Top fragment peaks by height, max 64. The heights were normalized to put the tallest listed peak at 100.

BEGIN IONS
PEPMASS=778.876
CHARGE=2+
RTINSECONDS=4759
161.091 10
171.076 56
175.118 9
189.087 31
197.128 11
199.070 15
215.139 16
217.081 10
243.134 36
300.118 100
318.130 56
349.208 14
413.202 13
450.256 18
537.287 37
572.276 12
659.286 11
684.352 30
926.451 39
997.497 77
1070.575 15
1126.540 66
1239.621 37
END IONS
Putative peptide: TSELEANQFSTTTK (99%)
Modified residues: none | Molecular formula: C65H105N17O27 | Calculated mass: 1555.7366 Da | Share of listed intensity explained: 92% | Cleavages seen: 9 of 13 | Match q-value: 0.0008 | Neutral mass: 1555.737 Da | Order not shown by the fragments: T1-S2, N7-Q8, T12-K14
Fragment ions: 300.12: b3-H2O, 997.50: y9, 1126.54: y10, 318.13: b3, 171.08: b2-H2O, 926.45: y8, 1239.62: y11, 537.29: y5, 243.13: int. EL, 189.09: b2, 684.35: y6, 450.26: y4, 215.14: int. EL-CO, 199.07: int. SE-H2O, 349.21: y3, 413.20: b4-H2O, 161.09: a2, 217.08: int. SE

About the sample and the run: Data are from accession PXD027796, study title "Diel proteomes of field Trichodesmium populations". Digestion protease: trypsin. Instrument of acquisition: Q Exactive HF.